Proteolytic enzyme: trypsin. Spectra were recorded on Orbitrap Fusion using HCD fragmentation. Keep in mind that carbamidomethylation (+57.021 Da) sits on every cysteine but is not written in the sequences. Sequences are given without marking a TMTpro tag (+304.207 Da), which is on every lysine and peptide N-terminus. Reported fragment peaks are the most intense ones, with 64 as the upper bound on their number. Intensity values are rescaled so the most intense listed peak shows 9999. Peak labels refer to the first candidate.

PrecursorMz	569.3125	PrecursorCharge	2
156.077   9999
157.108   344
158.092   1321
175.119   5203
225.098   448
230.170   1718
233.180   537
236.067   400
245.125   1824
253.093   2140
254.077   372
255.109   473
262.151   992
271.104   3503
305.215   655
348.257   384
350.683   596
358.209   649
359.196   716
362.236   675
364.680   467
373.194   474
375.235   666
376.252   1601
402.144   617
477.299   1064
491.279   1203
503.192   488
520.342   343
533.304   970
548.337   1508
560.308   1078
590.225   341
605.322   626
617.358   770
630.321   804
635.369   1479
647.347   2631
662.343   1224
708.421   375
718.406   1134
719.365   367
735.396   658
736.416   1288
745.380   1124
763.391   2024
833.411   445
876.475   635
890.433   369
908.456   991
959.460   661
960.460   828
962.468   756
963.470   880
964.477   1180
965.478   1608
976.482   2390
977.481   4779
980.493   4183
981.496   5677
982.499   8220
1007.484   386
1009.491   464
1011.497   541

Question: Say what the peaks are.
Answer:
- 175.119: y1 +R
- 262.151: y2 +S
- 375.235: y3 +L
- 533.304: y5 +GT
- 647.347: y6 +N
- 362.236: b1 +G
- 491.279: b2 +E
- 605.322: b3 +N
- 662.343: b4 +G
- 763.391: b5 +T
- 876.475: b6 +L
- 157.108: y1-18
- 158.092: y1-17
- 245.125: y2-17
- 358.209: y3-17
- 630.321: y6-17
- 745.380: b5-18
- 735.396: a5
- 560.308: precursor-18(2+)
- 305.215: intact tag

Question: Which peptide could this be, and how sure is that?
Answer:
1. GENGTLSR, 0.99

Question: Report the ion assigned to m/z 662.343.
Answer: m/z 662.343 = b4; the first 4 residues (GENG), charge 1+.

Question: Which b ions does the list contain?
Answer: b1, b2, b3, b4, b5 and b6.

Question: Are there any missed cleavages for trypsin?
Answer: Missed sites: 0.